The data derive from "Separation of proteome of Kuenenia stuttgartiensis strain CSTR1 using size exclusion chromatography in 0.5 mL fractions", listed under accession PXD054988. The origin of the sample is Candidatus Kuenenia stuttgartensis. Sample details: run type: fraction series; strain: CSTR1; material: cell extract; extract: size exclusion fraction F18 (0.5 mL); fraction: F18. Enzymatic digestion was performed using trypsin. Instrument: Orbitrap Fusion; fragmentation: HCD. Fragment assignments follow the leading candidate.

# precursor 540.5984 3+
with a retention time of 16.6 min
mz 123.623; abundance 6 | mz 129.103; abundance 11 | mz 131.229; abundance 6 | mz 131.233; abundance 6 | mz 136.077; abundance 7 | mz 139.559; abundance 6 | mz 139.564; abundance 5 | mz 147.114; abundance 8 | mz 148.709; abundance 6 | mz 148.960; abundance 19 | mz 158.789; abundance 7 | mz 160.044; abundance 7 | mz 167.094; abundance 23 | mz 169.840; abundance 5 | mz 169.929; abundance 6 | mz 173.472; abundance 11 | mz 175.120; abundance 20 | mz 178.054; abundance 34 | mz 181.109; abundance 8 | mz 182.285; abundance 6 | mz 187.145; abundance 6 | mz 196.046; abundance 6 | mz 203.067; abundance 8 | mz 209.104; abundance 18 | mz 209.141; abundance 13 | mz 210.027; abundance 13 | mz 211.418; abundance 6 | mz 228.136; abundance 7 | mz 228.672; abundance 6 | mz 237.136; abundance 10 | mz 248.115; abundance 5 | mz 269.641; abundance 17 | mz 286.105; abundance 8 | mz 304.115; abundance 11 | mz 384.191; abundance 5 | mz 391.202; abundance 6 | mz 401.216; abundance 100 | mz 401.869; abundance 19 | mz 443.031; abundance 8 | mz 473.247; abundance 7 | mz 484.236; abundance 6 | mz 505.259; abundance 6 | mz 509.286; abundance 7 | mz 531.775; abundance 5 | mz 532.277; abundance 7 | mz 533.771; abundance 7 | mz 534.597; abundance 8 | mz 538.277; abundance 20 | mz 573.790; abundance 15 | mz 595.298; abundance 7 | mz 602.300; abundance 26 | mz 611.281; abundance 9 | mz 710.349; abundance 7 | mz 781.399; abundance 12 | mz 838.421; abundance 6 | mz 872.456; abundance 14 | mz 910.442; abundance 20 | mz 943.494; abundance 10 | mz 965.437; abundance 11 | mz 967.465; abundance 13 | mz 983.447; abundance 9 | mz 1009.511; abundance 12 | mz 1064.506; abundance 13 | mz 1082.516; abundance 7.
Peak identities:
175.120 → y1 +R
401.216 → y3 +PE
538.277 → y4 +H
269.641 → y4^2
781.399 → y7 +GSV
391.202 → y7^2
910.442 → y8 +E
1009.511 → y9 +V
505.259 → y9^2
602.300 → y10^2 +H[Carbamidomethyl]
473.247 → y12^3 +TI
203.067 → b2 +SD
304.115 → b3 +T
611.281 → b5 +IH[Carbamidomethyl]
710.349 → b6 +V
983.447 → b9 +EGS
1082.516 → b10 +V
384.191 → y3-17
286.105 → b3-18
965.437 → b9-18
1064.506 → b10-18
534.597 → precursor-18^3
209.141 → internal-VH-28
237.136 → internal-VH
Proposed peptide: SDTIH[Carbamidomethyl]VEGSVHPER
Conf.: 0.75
Neutral mass: 1618.773 Da